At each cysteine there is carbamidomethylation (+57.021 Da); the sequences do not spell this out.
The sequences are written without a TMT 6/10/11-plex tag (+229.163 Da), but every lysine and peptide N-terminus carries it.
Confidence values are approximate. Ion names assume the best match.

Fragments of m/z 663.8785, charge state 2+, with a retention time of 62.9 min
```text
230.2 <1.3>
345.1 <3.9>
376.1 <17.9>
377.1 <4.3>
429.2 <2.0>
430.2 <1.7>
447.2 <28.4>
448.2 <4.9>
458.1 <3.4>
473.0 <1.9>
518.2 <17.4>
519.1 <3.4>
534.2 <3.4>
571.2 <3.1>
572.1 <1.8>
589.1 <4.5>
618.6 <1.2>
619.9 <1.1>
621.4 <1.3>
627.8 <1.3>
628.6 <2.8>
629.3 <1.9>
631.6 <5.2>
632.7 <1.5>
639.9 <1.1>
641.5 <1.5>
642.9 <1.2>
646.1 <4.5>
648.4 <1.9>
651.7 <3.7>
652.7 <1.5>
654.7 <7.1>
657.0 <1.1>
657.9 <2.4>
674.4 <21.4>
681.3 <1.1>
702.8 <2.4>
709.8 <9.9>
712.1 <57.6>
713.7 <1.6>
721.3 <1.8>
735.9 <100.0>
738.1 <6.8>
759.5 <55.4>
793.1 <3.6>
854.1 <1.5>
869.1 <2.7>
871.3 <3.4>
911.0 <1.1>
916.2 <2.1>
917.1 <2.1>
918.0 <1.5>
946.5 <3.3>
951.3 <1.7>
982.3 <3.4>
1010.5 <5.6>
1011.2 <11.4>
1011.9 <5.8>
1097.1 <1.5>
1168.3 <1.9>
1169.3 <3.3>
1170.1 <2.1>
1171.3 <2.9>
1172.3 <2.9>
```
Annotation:
376.1	y1
654.7	prec-H2O^2
738.1	y5
589.1	b3
646.1	b4
377.1	y1 13C
345.1	b1
793.1	b5
534.2	y3
982.3	y7
458.1	b2
571.2	b3-H2O
869.1	y6
951.3	b7
Peptide matches:
* DLMGFGTK: 0.75

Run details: Taxon: Mus musculus. Proteins were cut into peptides with trypsin. Frag. method: CID. Fragment tolerance: 0.5 m/z.